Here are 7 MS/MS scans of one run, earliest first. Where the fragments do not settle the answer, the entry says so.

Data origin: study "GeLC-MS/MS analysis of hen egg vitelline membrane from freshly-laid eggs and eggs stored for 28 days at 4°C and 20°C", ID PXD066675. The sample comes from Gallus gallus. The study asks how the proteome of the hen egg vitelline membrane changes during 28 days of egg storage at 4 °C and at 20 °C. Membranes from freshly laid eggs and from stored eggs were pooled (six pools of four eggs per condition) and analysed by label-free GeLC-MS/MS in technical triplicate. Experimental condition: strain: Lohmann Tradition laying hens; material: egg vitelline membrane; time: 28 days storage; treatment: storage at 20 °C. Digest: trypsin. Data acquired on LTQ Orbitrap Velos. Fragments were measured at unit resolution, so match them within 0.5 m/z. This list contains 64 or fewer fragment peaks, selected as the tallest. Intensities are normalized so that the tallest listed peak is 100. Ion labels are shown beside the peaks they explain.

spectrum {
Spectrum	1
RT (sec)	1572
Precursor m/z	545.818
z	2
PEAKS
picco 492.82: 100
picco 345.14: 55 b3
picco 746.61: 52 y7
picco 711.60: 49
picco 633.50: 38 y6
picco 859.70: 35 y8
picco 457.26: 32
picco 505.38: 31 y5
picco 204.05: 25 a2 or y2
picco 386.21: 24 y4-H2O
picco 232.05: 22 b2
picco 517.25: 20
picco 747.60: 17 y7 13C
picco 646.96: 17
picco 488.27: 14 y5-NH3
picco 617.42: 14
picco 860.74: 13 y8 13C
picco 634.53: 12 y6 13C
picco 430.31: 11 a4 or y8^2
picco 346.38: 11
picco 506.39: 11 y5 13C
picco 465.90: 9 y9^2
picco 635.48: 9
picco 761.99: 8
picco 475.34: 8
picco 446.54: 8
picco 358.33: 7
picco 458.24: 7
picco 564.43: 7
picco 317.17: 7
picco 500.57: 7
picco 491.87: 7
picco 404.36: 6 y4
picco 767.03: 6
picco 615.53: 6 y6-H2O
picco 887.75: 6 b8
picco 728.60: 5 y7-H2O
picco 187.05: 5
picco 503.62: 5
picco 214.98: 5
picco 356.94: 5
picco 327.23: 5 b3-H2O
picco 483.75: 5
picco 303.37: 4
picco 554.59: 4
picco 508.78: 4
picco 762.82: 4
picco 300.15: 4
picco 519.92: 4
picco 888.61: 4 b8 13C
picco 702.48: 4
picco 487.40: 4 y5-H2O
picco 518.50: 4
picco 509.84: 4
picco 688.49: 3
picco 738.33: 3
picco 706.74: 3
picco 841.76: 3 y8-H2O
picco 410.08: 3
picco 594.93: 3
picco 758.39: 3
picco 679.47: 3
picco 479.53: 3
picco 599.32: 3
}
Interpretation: C(+57.02)AIIKTSLGK
Confidence: 0.99
Modifications: carbamidomethylation on C1 | Elemental formula: C47H87N13O14S | Precursor neutral mass: 1089.621 Da

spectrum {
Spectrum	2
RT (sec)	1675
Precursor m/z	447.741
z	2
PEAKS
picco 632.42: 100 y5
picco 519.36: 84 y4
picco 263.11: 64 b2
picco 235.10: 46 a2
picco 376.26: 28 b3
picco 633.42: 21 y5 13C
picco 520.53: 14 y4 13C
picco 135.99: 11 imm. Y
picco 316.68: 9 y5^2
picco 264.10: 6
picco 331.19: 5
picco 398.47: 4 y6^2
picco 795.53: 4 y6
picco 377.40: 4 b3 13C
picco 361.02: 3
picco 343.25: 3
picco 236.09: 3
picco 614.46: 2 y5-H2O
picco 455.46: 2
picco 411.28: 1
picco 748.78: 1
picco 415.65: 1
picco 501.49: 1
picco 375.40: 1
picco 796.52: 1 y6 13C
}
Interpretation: VYLPQM(+15.99)K
Confidence: 0.80
Precursor neutral mass: 893.467 Da

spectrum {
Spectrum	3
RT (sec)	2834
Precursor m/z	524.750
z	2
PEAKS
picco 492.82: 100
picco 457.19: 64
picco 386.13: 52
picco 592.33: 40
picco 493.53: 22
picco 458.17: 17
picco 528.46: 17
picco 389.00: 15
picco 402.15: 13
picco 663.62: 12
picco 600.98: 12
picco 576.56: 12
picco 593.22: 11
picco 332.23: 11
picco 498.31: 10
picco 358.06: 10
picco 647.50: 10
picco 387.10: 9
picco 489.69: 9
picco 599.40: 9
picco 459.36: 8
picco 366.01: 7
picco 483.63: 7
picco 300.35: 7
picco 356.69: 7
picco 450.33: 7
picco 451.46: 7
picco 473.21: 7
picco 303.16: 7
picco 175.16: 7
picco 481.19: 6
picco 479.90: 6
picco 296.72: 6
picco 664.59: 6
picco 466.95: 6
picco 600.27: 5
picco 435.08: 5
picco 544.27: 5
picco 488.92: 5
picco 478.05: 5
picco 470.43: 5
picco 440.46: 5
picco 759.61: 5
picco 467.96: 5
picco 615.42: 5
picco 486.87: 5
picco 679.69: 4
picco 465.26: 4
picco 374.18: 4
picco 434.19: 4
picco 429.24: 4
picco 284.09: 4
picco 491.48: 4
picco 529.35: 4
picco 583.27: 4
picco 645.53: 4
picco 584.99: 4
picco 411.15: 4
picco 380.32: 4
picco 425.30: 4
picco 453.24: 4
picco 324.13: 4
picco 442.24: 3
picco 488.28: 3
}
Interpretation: none found
Precursor neutral mass: 1047.485 Da

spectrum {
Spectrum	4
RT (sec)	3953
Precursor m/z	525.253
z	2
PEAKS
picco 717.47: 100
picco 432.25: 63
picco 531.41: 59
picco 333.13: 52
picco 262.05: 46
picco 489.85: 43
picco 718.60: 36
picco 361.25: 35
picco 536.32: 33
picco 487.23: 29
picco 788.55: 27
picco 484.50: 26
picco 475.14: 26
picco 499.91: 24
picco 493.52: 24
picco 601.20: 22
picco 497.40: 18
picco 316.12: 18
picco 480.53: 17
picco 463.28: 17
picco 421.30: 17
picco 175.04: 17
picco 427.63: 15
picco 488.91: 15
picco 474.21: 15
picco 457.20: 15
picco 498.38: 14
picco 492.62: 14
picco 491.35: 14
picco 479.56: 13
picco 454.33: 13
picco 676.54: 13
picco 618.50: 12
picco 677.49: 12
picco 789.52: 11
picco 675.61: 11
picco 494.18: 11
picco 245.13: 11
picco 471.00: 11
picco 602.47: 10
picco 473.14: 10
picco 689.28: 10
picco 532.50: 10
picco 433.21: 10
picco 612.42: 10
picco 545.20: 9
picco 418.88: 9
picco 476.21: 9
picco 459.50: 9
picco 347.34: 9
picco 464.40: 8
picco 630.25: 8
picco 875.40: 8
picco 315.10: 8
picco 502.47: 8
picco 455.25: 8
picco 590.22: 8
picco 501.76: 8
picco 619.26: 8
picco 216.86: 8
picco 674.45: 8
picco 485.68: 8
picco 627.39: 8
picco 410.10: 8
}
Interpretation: unknown
Precursor neutral mass: 1048.491 Da

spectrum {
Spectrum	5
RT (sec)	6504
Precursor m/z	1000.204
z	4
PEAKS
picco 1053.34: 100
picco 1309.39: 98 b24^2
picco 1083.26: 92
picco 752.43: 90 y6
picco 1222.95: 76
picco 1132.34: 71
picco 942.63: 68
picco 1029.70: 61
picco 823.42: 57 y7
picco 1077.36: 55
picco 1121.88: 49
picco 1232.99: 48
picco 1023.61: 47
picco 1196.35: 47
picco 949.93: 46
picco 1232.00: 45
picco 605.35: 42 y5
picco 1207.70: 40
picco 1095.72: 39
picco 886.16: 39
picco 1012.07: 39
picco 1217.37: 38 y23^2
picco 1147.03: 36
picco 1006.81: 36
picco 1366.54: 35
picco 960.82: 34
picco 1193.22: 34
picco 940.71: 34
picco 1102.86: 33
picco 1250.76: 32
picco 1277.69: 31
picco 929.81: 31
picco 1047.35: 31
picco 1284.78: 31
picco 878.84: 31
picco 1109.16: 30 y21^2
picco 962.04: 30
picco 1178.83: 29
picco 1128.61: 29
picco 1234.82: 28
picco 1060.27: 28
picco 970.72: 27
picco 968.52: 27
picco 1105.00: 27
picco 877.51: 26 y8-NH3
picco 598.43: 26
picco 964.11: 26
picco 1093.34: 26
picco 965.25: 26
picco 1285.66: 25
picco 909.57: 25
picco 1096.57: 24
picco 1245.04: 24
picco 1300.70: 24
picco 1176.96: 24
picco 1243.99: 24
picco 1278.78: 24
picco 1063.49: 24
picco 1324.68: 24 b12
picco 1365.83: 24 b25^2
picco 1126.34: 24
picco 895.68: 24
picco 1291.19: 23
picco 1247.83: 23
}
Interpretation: GQTC(+57.02)GLC(+57.02)GNFNDIQTDDFKTTSGVIEGTSAAFGNTWK
Confidence: 0.90
Modifications: carbamidomethylation on C4 and carbamidomethylation on C7 | Elemental formula: C170H257N47O61S2 | Precursor neutral mass: 3996.787 Da

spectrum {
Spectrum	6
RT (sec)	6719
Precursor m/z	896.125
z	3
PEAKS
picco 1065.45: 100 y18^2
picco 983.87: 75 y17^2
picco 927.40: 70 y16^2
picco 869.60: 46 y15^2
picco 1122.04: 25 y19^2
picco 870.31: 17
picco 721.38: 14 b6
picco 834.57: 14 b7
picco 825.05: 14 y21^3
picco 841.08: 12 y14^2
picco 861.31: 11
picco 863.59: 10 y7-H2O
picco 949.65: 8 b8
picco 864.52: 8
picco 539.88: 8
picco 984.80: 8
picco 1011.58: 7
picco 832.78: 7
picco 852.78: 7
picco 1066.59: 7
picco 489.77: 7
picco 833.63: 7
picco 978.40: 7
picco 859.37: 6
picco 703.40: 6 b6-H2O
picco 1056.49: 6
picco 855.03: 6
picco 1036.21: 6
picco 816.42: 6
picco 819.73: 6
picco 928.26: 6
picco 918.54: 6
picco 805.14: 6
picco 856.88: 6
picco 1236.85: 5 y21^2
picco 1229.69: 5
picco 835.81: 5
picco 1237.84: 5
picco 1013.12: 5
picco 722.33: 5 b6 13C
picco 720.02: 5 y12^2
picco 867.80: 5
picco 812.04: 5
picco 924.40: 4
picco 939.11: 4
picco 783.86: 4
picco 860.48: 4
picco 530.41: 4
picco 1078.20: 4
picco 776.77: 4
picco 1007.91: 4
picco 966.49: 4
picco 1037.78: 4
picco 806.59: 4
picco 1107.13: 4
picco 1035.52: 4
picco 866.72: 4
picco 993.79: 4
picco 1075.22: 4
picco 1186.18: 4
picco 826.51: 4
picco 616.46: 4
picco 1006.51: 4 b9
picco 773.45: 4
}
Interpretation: DVTELYLDGNQFTLVPKELSNYK
Confidence: 0.99
Modifications: none | Elemental formula: C122H188N28O40 | Precursor neutral mass: 2685.353 Da

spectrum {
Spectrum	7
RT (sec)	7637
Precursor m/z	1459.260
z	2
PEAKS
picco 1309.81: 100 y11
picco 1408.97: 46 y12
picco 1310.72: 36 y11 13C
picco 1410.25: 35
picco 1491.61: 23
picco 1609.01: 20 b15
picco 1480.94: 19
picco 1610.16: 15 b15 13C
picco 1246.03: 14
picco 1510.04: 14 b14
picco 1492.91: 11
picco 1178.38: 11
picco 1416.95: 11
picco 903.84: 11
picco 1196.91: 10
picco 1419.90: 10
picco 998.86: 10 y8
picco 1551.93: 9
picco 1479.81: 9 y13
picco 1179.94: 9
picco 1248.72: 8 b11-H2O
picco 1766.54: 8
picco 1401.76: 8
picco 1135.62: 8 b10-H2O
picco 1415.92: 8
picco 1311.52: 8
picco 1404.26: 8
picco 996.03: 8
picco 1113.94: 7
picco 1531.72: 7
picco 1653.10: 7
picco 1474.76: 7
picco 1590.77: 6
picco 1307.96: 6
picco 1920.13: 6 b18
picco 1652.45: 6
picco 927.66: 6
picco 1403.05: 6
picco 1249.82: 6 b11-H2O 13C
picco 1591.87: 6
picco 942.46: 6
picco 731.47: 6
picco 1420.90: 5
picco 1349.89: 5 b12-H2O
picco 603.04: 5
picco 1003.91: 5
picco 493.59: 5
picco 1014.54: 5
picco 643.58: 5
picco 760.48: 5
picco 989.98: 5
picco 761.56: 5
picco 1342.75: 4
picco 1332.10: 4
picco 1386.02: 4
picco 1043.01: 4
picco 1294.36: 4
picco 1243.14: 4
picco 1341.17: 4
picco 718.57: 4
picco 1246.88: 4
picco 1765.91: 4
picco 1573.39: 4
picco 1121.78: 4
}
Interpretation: TASYLEPYDLLTAAVPITDTLYVM(+15.99)LK
Confidence: 0.60
Precursor neutral mass: 2916.505 Da